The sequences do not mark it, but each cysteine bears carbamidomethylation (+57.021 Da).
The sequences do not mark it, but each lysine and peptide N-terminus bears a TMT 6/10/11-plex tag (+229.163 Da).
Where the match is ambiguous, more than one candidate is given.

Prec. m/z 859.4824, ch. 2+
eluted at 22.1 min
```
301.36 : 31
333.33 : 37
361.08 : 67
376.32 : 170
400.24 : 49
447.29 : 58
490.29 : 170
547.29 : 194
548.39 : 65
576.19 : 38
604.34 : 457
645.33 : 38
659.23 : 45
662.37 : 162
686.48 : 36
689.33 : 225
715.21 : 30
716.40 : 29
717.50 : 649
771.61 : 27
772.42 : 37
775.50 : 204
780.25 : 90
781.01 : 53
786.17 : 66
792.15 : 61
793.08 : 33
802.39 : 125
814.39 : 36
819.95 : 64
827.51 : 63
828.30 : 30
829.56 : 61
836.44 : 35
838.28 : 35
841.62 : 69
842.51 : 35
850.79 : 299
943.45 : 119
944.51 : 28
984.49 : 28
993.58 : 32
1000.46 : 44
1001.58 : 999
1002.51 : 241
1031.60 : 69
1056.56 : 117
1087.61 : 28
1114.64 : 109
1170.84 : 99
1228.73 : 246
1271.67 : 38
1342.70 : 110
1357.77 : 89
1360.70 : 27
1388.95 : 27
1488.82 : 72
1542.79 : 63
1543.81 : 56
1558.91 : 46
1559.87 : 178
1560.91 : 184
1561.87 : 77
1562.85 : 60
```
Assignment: MENLPEINTAK
P(correct): 0.99
PTMs: only the fixed ones | Precursor mass error: +1.0 ppm | Matched intensity: 66% | Cleavages seen: 10 of 10 | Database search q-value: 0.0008 | Protein: Disks large-associated protein 5 (DLGAP5, Q15398) | Residues: 290-300 | Observed mass: 1716.950 Da | Order not shown by the fragments: none
Peaks accounted for:
```
301.36 : 31 [n/a]
333.33 : 37 [a(1)]
361.08 : 67 [b(1)]
376.32 : 170 [y(1)]
400.24 : 49 [n/a]
447.29 : 58 [y(2)]
490.29 : 170 [b(2)]
547.29 : 194 [n/a]
548.39 : 65 [y(3)]
576.19 : 38 [n/a]
604.34 : 457 [b(3)]
645.33 : 38 [y(4)-NH3]
659.23 : 45 [n/a]
662.37 : 162 [y(4)]
686.48 : 36 [n/a]
689.33 : 225 [a(4)]
715.21 : 30 [n/a]
716.40 : 29 [n/a]
717.50 : 649 [b(4)]
771.61 : 27 [n/a]
772.42 : 37 [n/a]
775.50 : 204 [y(5)]
780.25 : 90 [n/a]
781.01 : 53 [n/a]
786.17 : 66 [n/a]
792.15 : 61 [n/a]
793.08 : 33 [n/a]
802.39 : 125 [n/a]
814.39 : 36 [b(5)]
819.95 : 64 [n/a]
827.51 : 63 [n/a]
828.30 : 30 [n/a]
829.56 : 61 [n/a]
836.44 : 35 [n/a]
838.28 : 35 [n/a]
841.62 : 69 [n/a]
842.51 : 35 [n/a]
850.79 : 299 [precursor-H2O 2+]
943.45 : 119 [b(6)]
944.51 : 28 [b(6) 13C]
984.49 : 28 [y(7)-NH3]
993.58 : 32 [n/a]
1000.46 : 44 [n/a]
1001.58 : 999 [y(7)]
1002.51 : 241 [y(7) 13C]
1031.60 : 69 [n/a]
1056.56 : 117 [b(7)]
1087.61 : 28 [n/a]
1114.64 : 109 [y(8)]
1170.84 : 99 [n/a]
1228.73 : 246 [y(9)]
1271.67 : 38 [b(9)]
1342.70 : 110 [b(10)]
1357.77 : 89 [y(10)]
1360.70 : 27 [n/a]
1388.95 : 27 [n/a]
1488.82 : 72 [n/a]
1542.79 : 63 [n/a]
1543.81 : 56 [n/a]
1558.91 : 46 [n/a]
1559.87 : 178 [n/a]
1560.91 : 184 [n/a]
1561.87 : 77 [n/a]
1562.85 : 60 [n/a]
```

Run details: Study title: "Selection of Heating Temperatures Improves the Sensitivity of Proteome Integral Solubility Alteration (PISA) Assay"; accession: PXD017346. This one is from Homo sapiens. Experimental condition: material: cell line lysate. For digestion, trypsin was used. Acquired on Orbitrap Fusion with CID. Fragment m/z values are accurate only to about 0.5.